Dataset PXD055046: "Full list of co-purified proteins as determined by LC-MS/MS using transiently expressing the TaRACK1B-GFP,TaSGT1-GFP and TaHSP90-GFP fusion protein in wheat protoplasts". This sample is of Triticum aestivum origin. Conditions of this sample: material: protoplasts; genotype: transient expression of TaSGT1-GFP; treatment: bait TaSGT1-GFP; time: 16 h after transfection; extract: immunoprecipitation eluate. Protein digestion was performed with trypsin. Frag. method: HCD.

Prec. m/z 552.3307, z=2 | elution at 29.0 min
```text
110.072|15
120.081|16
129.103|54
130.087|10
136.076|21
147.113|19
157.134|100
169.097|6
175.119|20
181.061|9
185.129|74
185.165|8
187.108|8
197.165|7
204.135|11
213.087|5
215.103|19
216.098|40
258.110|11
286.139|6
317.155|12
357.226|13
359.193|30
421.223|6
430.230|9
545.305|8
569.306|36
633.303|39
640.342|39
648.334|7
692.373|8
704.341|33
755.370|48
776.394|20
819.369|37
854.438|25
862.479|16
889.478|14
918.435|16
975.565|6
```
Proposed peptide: KIGLFGGAGVGK, 90%
Monoisotopic mass: 1102.6499 Da
Error: -2.7 ppm
Intensity explained: 18%
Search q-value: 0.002
Measured neutral mass: 1102.647 Da
Termini: one end was not made by the enzyme
Annotated peaks:
- y1-H2O, 129.103
- y1, 147.113
- y10, 862.479
- Imm-F, 120.081
- y2, 204.135
- y1-NH3, 130.087
- y8, 692.373
- y7, 545.305
- y2-NH3, 187.108
- y11, 975.565